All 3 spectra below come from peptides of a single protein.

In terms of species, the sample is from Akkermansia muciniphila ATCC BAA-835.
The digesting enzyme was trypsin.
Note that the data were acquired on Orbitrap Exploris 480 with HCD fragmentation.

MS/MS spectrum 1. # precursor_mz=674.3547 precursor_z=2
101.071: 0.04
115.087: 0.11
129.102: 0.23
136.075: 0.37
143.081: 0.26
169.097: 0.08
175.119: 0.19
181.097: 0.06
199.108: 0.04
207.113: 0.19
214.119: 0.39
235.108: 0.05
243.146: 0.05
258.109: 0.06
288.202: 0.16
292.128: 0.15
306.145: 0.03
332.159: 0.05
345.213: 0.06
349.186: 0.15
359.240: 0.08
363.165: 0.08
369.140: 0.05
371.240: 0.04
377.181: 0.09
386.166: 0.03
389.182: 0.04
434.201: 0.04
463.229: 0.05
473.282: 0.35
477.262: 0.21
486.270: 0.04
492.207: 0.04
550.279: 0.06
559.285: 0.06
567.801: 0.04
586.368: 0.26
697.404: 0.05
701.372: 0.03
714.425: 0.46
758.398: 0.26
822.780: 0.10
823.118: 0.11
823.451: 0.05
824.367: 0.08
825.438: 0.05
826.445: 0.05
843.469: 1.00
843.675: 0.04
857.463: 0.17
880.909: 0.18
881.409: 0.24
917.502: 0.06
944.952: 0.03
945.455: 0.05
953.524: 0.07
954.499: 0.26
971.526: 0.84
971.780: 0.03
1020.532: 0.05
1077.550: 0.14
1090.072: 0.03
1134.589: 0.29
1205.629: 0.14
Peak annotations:
imm Q	101.071
a2	115.087
imm Y	136.075
b2	143.081
y1	175.119
int AY-CO	207.113
b3	214.119
int AY	235.108
int QE	258.109
y2	288.202
int YQ	292.128
int AAY	306.145
a4	349.186
y3	359.240
int AYQ	363.165
b4	377.181
int QEQ	386.166
int AAYQ	434.201
y4	473.282
y8-H2O²⁺	477.262
y8²⁺	486.270
int AYQE	492.207
y9-NH3²⁺	559.285
y9²⁺	567.801
y5	586.368
y6-NH3	697.404
y6	714.425
y7-NH3	826.445
y7	843.469
y8-H2O	953.524
y8-NH3	954.499
y8	971.526
y9	1134.589
y10	1205.629
Possible sequences:
1) AAAYQEQINAIR	confident, 99%

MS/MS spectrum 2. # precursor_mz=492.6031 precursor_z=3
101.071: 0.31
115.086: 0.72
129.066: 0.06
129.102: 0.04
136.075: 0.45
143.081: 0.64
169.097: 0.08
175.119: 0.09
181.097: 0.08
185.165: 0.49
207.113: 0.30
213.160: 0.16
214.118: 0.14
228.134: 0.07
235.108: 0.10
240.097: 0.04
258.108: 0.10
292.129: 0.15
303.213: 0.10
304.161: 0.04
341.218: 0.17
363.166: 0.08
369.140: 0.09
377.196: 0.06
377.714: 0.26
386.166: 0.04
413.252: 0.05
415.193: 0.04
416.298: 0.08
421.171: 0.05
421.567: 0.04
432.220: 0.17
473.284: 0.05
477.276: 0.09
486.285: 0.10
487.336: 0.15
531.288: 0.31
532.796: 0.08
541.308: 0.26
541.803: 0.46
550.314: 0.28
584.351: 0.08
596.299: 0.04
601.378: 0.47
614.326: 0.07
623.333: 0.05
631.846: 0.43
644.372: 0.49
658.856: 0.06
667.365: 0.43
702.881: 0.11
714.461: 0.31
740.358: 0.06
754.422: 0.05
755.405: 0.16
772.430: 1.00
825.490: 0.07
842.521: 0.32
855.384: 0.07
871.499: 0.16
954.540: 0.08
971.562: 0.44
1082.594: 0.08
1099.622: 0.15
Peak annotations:
imm Q	101.071
a2	115.086
y1-H2O	129.102
imm Y	136.075
b2	143.081
int AY-CO	207.113
b3	214.118
int IN	228.134
int AY	235.108
int QE-H2O	240.097
int QE	258.108
int YQ	292.129
y2	303.213
int AYQ	363.166
int QEQ	386.166
y7-NH3²⁺	413.252
y3	416.298
int YQE	421.171
y10³⁺	421.567
y8-H2O²⁺	477.276
y8²⁺	486.285
y4	487.336
y9-H2O²⁺	541.308
y9-NH3²⁺	541.803
y9²⁺	550.314
y5-NH3	584.351
y5	601.378
y10-NH3²⁺	623.333
y10²⁺	631.846
y11-NH3²⁺	658.856
y11²⁺	667.365
y12²⁺	702.881
y6	714.461
y7-NH3	825.490
y7	842.521
y8-NH3	954.540
y8	971.562
y9-NH3	1082.594
y9	1099.622
Possible sequences:
1) AAAYQEQINAIRK	confident, 99%
Apparently also in the isolation window: IVQLVQER (2+), giving y1 175.119, b2 213.160, y2 304.161, b3 341.218, y3 432.220, y4 531.288, y5 644.372, y6 772.430, y7 871.499

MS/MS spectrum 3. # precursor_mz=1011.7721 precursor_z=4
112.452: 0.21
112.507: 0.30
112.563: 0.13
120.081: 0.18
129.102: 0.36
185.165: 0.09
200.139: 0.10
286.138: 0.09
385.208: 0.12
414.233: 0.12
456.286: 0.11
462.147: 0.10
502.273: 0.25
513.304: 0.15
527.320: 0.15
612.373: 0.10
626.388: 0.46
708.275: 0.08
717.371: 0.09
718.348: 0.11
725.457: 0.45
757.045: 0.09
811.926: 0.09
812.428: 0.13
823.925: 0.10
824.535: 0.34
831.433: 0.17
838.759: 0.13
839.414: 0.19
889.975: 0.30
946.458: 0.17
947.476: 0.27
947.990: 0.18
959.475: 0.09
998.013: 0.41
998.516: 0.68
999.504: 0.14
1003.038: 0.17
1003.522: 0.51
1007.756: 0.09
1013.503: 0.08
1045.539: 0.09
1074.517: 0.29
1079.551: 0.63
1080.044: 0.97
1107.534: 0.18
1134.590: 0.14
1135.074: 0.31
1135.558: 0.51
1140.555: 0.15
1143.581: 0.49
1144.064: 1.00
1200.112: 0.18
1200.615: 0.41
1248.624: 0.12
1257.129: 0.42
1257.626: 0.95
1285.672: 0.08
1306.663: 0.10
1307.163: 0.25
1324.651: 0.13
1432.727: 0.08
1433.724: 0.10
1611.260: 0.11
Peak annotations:
imm F	120.081
a2	185.165
int DAV	286.138
int DAVV	385.208
int KDAV	414.233
b4	456.286
y4	502.273
b5	527.320
b6	626.388
y6	718.348
b7	725.457
y14²⁺	811.926
y14²⁺ 13C	812.428
b8	824.535
y7	831.433
y16²⁺	889.975
y8	946.458
y17²⁺	947.476
y18²⁺	998.013
y18²⁺ 13C	998.516
y19²⁺	1079.551
y19²⁺ 13C	1080.044
y20-NH3²⁺	1135.074
y20²⁺	1143.581
y21²⁺	1200.112
y21²⁺ 13C	1200.615
y22-NH3²⁺	1248.624
y22²⁺	1257.129
y22²⁺ 13C	1257.626
b13	1285.672
y23²⁺	1306.663
y23²⁺ 13C	1307.163
y11	1324.651
b14	1432.727
b14 13C	1433.724
Possible sequences:
1) VLKDAVVVSSGDDFVNIQYTDGVAKVSYKDLTDAQQR	confident, 99%

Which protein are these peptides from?
Uncharacterized protein (Amuc_1426, B2UKX5).

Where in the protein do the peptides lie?
VLKDAVVVSSGDDFVNIQYTDGVAKVSYKDLTDAQQR (29-65), AAAYQEQINAIR (168-179), AAAYQEQINAIRK (168-180).

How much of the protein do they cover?
covered=50; length=277 residues; coverage=18%